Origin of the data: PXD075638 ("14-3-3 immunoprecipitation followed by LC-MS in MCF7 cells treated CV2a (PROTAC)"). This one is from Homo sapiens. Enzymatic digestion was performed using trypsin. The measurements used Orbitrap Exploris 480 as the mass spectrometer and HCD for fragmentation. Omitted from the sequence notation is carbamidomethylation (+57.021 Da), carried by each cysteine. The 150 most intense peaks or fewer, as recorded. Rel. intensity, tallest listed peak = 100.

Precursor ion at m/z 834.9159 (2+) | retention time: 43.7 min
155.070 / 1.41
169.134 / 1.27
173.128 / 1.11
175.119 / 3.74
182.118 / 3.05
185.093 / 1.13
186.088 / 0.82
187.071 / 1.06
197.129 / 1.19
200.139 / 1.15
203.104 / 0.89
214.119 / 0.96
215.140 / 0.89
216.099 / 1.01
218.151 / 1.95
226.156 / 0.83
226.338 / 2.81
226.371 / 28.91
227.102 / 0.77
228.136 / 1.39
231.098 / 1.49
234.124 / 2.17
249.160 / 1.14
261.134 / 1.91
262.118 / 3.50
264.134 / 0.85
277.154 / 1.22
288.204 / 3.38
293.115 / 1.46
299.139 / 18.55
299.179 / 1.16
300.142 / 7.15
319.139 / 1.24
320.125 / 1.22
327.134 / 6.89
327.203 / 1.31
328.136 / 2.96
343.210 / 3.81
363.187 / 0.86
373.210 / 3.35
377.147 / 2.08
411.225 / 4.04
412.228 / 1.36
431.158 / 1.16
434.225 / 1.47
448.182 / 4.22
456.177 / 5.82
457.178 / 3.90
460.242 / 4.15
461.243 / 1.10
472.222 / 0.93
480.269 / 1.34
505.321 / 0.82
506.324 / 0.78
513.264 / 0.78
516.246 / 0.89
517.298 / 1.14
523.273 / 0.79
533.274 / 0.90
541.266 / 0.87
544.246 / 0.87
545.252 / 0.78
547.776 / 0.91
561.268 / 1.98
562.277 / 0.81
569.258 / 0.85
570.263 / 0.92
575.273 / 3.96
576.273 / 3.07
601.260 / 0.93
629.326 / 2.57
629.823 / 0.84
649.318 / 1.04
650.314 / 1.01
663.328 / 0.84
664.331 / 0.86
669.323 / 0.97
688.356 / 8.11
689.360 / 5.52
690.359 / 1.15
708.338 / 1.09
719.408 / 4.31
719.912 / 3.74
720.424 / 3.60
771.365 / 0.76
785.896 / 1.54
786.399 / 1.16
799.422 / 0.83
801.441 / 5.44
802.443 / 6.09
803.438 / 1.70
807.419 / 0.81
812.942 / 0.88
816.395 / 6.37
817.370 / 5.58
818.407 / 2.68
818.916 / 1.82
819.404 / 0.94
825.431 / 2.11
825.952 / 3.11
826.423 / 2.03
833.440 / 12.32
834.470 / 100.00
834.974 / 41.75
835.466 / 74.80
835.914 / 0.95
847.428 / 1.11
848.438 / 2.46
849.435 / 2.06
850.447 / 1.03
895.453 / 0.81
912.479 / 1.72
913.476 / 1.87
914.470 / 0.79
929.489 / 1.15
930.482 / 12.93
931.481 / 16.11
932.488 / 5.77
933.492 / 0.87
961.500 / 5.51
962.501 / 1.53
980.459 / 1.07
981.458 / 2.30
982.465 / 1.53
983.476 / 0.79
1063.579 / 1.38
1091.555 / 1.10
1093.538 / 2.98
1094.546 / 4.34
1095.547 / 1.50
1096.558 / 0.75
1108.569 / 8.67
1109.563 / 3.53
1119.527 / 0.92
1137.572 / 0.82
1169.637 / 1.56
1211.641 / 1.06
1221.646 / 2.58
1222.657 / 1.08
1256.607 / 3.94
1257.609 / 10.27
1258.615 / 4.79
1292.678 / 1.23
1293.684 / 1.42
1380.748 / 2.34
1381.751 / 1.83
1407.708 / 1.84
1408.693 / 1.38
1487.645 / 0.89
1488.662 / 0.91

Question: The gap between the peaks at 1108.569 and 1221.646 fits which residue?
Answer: Measured gap 113.077 versus residue mass 113.084: a match to leucine or isoleucine (L/I).

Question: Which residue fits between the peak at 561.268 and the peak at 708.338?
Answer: The spacing comes out at 147.070. That corresponds to phenylalanine (F), residue mass 147.068.

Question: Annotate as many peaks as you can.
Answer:
175.119 → y1+
343.210 → y3+
480.269 → y4+
961.500 → y8+
1108.569 → y9+
1221.646 → y10+
1292.678 → y11+
1407.708 → y12+
262.118 → b2+
377.147 → b3+
448.182 → b4+
561.268 → b5+
708.338 → b6+
431.158 → b4-NH3+
544.246 → b5-NH3+
234.124 → a2+
533.274 → a5+
962.501 → y8+ iso1
1109.563 → y9+ iso1
1222.657 → y10+ iso1
1293.684 → y11+ iso1

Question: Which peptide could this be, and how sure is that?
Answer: NFDALFQPQQHPAR - very high, 99%

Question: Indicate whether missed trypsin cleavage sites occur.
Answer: No.

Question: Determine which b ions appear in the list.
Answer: b2, b3, b4, b5 and b6.

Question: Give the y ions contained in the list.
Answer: y1, y3, y4, y8, y9, y10, y11 and y12.

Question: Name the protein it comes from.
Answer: Phenylalanine--tRNA ligase alpha subunit (FARSA, Q9Y285), residues 258 to 271.